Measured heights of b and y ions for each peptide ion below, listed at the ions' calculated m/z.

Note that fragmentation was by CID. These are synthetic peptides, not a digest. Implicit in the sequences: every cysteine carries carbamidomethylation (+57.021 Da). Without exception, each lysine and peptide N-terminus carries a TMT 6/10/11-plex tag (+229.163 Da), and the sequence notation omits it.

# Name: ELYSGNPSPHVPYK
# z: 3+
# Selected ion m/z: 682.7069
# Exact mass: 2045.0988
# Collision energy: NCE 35
359.213|120 (b1)
376.276|180 (y1)
472.297|60 (b2)
485.290|120 (y6^2)
539.339|20 (y2)
577.332|50 (y8^2)
634.353|120 (y9^2)
635.360|120 (b3)
636.392|999 (y3)
656.330|749 (b10^2)
662.864|80 (y10^2)
705.864|250 (b11^2)
706.380|220 (y11^2)
722.392|30 (b4)
735.460|120 (y4)
779.414|50 (b5)
787.912|40 (y12^2)
844.454|60 (y13^2)
872.519|40 (y5)
893.457|190 (b6)
969.572|30 (y6)
990.509|50 (b7)
1077.541|190 (b8)

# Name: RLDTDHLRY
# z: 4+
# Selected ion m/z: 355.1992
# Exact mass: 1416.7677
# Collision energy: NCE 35
182.081|10 (y1)
193.639|20 (b1^2)
226.137|10 (y3^2)
294.666|260 (y4^2)
307.695|539 (b3^2)
323.177|220 (b6^3)
338.182|150 (y2)
358.219|10 (b4^2)
360.871|10 (b7^3)
402.704|70 (y6^2)
412.905|330 (b8^3)
415.732|999 (b5^2)
451.266|490 (y3)
460.217|20 (y7^2)
484.262|190 (b6^2)
540.804|10 (b7^2)
588.325|10 (y4)

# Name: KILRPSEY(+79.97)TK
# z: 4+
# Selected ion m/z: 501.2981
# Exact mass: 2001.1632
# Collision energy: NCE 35
294.218|30 (b1^2)
323.904|50 (b4^3)
350.760|40 (b2^2)
356.255|70 (b5^3)
360.680|10 (y3^2)
376.276|290 (y1)
385.266|240 (b6^3)
407.302|90 (b3^2)
428.280|110 (b7^3)
434.893|20 (y8^3)
468.717|80 (y5^2)
472.588|240 (y9^3)
477.323|999 (y2)
485.352|120 (b4^2)
509.290|30 (b8^3)
517.244|60 (y6^2)
533.879|20 (b5^2)
542.972|40 (b9^3)
577.395|60 (b6^2)
587.428|30 (b1)
651.836|10 (y8^2)
700.512|20 (b2)
708.378|40 (y9^2)
720.353|80 (y3)
813.596|20 (b3)
849.396|20 (y4)
1033.480|10 (y6)

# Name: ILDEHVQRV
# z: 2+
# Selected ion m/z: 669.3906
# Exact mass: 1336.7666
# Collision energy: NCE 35
343.254|130 (b1)
402.246|29 (y3)
419.237|43 (b5^2)
456.338|87 (b2)
468.771|43 (b6^2)
501.314|43 (y4)
532.801|72 (b7^2)
571.365|999 (b3)
610.851|348 (b8^2)
638.373|348 (y5)
700.408|217 (b4)
767.416|796 (y6)
837.467|72 (b5)
882.443|101 (y7)
936.535|87 (b6)
995.527|188 (y8)
1064.594|29 (b7)